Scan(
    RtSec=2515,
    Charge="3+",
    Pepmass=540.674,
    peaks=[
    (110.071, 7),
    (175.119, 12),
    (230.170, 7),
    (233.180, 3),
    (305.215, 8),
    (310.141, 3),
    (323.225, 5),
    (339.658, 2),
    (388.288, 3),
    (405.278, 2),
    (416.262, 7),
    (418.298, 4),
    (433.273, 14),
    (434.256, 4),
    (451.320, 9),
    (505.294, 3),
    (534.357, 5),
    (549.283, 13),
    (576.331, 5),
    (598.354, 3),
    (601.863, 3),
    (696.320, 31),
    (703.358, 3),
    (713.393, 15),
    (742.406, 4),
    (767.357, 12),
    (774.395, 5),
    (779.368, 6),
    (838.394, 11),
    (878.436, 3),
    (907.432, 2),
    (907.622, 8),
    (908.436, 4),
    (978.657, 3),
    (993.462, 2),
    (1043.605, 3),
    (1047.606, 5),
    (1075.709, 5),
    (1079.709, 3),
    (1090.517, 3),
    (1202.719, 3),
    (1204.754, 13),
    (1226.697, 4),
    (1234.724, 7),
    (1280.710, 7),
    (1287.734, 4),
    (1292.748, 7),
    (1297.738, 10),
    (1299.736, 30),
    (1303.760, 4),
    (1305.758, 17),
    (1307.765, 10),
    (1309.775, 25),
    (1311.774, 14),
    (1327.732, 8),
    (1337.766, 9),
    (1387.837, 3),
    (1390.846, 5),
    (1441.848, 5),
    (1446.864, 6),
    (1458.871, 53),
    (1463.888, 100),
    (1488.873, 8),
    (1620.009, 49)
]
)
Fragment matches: {"1620.009": "p", "713.393": "y6", "1204.754": "b6", "175.119": "y1", "907.622": "b3", "305.215": "intact tag", "416.262": "y3", "1075.709": "b5", "418.298": "b1", "601.863": "y8^2", "1202.719": "y8"}
Candidate: [TMTpro]-LGK[TMTpro]PAELQR
Confidence: highly likely
Calculated mass: 1619.0016 Da; Cleavages seen: 5 of 8; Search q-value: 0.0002; Source protein: E3 ubiquitin-protein ligase MIB2 (Mib2, Q68LP1); Position in protein: 240-248; Protein's organism: Rattus norvegicus; Order not shown by the fragments: G2-K3, P4-A5, L7-Q8

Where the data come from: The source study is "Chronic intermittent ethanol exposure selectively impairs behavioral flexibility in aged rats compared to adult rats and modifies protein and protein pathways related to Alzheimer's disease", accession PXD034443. The biological source of the sample is Rattus norvegicus. Sample details: material: hippocampus; time: young adult (8 weeks old at start); tmt mix: ethanol gavage and water gavage rats; fraction: 14. The peptides come from proteins digested with trypsin. Acquired on Q Exactive HF.